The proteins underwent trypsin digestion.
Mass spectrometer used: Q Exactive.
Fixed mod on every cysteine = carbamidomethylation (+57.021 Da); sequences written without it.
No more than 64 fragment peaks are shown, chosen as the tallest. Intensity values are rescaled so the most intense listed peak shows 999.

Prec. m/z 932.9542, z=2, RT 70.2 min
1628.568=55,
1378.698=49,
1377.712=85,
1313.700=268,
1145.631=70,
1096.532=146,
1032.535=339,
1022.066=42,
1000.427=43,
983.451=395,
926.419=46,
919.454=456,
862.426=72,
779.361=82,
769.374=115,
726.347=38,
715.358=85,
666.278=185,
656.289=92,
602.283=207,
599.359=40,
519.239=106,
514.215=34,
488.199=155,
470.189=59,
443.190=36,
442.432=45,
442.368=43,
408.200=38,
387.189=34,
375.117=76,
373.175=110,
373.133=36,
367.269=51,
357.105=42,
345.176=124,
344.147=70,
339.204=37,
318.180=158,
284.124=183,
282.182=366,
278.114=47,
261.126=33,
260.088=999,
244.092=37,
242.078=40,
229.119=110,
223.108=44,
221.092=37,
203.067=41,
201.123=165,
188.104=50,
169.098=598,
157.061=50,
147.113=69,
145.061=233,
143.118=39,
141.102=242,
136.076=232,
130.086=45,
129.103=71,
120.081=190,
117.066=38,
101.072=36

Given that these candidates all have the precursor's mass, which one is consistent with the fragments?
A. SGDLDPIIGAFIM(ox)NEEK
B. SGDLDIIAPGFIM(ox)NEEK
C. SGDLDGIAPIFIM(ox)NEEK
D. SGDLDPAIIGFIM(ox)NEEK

D

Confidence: 0.99
Fragment annotation:
* 260.088 = b3
* 919.454 = y8-CH4SO
* 983.451 = y8
* 282.182 = internal-PAI
* 1032.535 = y9-CH4SO
* 145.061 = b2
* 602.283 = y5-CH4SO
* 120.081 = F immonium
* 666.278 = y5
* 284.124 = internal-DPA
* 318.180 = internal-IGF
* 488.199 = b5
* 1096.532 = y9
* 345.176 = a4
* 769.374 = b8
* 373.175 = b4
* 519.239 = y4
* 656.289 = b7
* 715.358 = y6-CH4SO
* 1377.712 = y12
* 779.361 = y6
* 862.426 = y7-CH4SO
* 129.103 = y1-H2O
* 344.147 = internal-DLD
* 147.113 = y1
* 470.189 = b5-H2O
* 130.086 = y1-NH3
* 242.078 = b3-H2O
* 599.359 = internal-PAIIGF
* 117.066 = a2
* 373.133 = internal-NEE
* 387.189 = y3-H2O